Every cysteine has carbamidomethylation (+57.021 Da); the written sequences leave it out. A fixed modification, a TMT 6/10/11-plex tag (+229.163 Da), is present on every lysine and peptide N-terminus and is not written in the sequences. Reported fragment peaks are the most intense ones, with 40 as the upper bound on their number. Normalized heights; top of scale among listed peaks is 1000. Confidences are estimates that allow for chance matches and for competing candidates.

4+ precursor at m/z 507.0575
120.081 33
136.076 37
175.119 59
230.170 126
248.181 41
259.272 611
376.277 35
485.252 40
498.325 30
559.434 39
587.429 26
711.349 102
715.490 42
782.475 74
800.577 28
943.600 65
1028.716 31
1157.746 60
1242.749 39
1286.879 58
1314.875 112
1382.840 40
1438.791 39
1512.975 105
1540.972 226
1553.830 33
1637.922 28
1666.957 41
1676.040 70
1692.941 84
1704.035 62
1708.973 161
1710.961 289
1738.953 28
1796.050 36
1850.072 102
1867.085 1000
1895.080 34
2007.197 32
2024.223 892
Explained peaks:
175.119,y1
485.252,y3
711.349,y5
1438.791,y9
587.429,b1
715.490,b2
1314.875,b5
1540.972,b7
1704.035,b8
559.434,a1
800.577,a3
1286.879,a5
1512.975,a7
1676.040,a8
120.081,immonium F
136.076,immonium Y
230.170,cleaved tag
Likeliest peptide: KQIKEPEYFR (99%)
Molecular formula: C86[13C]12H156N19[15N]3O23; Error: -0.9 ppm; Intensity explained: 24%; Bond coverage: 6 of 9; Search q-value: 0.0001; From protein: Uncharacterized protein YxbB (yxbB, P46326); Precursor neutral mass: 2024.201 Da; Order not shown by the fragments: I3-E5, P6-E7

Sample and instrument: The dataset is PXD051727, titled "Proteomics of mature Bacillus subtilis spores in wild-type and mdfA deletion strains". Taxonomy: Bacillus subtilis PY79. The peptides come from proteins digested with trypsin. Spectra from Orbitrap Fusion.